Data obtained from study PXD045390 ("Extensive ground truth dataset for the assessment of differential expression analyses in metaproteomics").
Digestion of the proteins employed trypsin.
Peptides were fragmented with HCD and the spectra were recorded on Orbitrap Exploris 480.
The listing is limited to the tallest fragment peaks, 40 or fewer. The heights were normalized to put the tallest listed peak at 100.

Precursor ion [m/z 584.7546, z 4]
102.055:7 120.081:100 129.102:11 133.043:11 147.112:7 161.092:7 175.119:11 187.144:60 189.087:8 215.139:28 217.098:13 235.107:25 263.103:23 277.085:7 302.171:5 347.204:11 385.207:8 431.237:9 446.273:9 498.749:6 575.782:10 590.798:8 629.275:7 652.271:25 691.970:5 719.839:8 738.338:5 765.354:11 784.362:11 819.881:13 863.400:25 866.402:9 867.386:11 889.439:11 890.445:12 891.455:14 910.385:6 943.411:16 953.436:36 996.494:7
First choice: FDSTC(cam)SAEEEGKKEC(cam)FGGAAR [99%]
Modifications: carbamidomethylation on C5 and carbamidomethylation on C15; Bonds covered: 11 of 20; Stretches of unproven order: F1-D2, S3-T4, G11-K13, C15-F16, G17-A20
Ions assigned: 102.055 [imm. E], 120.081 [imm. F], 133.043 [imm. C(cam)], 161.092 [int ST-CO], 175.119 [y1], 189.087 [int ST], 235.107 [a2], 263.103 [b2], 431.237 [y5], 590.798 [y11++], 629.275 [y17+++], 691.970 [y19+++], 719.839 [y13++], 738.338 [y7], 784.362 [y14++], 819.881 [y15++], 863.400 [y16++], 867.386 [y8], 943.411 [y17++]
Looks chimeric with: TLSTISNEM(ox)R, 2+, precursor 584.29. Ions: 215.139 [b2], 302.171 [b3], 652.271 [y5], 765.354 [y6], 866.402 [y7], 953.436 [y8]